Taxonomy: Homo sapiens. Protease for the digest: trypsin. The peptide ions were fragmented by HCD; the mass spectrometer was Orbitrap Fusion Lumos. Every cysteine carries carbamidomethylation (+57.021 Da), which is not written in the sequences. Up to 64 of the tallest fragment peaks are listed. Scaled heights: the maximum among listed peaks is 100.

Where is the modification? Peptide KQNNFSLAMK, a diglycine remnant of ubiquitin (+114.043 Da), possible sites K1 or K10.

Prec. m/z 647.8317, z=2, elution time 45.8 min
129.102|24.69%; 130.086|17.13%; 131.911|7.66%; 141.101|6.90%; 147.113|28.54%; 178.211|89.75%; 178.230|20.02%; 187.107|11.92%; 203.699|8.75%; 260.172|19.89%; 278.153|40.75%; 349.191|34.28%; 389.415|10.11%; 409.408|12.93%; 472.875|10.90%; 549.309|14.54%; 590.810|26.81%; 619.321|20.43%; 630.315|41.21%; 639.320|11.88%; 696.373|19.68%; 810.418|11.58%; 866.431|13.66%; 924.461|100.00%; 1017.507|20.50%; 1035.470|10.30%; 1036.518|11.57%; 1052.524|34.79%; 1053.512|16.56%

Evidence: y2 at 278.153, y3 at 349.191 and y9 at 1052.524. Fits K1. Does not fit K10. Localized to K1: K[+114.0429]QNNFSLAMK.

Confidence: 99%
Identified fragments:
129.102,y1-H2O
130.086,y1-NH3
147.113,y1
278.153,y2
349.191,y3
549.309,y5
639.320,parent-NH3++
696.373,y6
810.418,y7
924.461,y8
1017.507,b8
1052.524,y9